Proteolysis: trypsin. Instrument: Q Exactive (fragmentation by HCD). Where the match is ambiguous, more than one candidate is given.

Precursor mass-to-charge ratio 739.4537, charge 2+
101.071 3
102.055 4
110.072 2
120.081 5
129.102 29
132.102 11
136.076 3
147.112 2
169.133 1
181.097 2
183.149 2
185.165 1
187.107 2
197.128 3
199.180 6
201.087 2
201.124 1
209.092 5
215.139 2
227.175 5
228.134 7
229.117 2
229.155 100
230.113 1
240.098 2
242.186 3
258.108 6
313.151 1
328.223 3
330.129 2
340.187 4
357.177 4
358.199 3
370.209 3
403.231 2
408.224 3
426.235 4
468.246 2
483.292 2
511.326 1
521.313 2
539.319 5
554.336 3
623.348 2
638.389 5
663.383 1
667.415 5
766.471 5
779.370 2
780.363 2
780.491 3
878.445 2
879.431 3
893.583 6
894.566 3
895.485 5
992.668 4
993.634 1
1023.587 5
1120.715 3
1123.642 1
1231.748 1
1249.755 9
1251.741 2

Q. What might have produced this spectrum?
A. {"ILKPGGTLIVQEPL": 0.99}

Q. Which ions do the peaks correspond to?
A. 132.10 is y1 +L; 229.16 is y2 +P; 358.20 is y3 +E; 1123.64 is y11; 1251.74 is y12 +K; 227.18 is b2 +IL; 667.42 is b7; 780.49 is b8 +L; 893.58 is b9 +I; 1120.72 is b11 +VQ; 1249.76 is b12 +E; 340.19 is y3-18; 468.25 is y4-18; 1231.75 is b12-18; 199.18 is a2; 197.13 is internal TL-18; 215.14 is internal TL; 228.13 is internal VQ; 230.11 is internal QE-28; 240.10 is internal QE-18; 242.19 is internal LK; 258.11 is internal QE; 313.15 is internal PGGT; 328.22 is internal TLI; 357.18 is internal VQE; 426.24 is internal PGGTL; 539.32 is internal PGGTLI; 101.07 is Q immonium; 102.06 is E immonium

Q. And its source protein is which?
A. Anamorsin homolog (Mp_5g14280, A0AAF6BI97), residues 83 to 96.

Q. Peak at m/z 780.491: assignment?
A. Ion b8 is the peak at m/z 780.491: the first 8 residues (ILKPGGTL), charge 1+.

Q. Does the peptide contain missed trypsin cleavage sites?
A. It has none.